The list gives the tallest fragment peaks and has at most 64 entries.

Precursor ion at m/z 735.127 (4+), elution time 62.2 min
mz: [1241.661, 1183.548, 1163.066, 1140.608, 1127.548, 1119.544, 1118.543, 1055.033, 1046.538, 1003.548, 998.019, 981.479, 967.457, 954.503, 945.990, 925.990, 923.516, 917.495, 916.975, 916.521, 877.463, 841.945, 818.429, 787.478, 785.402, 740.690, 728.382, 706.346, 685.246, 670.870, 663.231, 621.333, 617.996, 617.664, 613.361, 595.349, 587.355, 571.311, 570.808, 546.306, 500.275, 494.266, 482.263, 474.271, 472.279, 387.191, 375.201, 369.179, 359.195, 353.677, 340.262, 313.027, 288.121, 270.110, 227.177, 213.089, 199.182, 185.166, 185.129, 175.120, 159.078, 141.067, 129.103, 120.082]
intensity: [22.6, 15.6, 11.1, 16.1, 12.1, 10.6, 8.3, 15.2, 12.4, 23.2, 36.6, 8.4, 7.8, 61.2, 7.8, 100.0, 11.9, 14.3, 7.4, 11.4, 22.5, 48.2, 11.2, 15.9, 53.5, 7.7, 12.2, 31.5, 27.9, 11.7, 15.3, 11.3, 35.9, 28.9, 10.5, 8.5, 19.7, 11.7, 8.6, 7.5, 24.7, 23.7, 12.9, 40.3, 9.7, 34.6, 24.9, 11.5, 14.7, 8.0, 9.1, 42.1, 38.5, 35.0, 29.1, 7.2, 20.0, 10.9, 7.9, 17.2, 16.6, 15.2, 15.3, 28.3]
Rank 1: (+42.01)-TEVILAC(+57.02)NSGPALNDVTHSESLIVAER
P(correct): 99%
Molecular formula: C124H205N35O45S; Share of listed intensity explained: 54%; Bond coverage: 18 of 26; Protein's organism: Homo sapiens; Residues the ladder does not order: T1-C7, S21-L22, A25-E26
Marked peaks:
175.120	y(1)
185.129	internal-LA
199.182	internal-IL-28
227.177	internal-IL
375.201	y(3)
474.271	y(4)
570.808	y(10)^2
571.311	y(10)^2 M+1
587.355	y(5)
617.664	y(17)^3
617.996	y(17)^3 M+1
621.333	y(11)^2
670.870	y(12)^2
728.382	y(13)^2
785.402	y(14)^2
787.478	y(7)
841.945	y(15)^2
877.463	y(16)^2
916.521	y(8)
925.990	y(17)^2
945.990	y(18)-17^2
954.503	y(18)^2
998.019	y(19)^2
1003.548	y(9)
1055.033	y(20)^2
1140.608	y(10)
1241.661	y(11)

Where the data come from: Organism(s): Homo sapiens. Fragmentation used: HCD.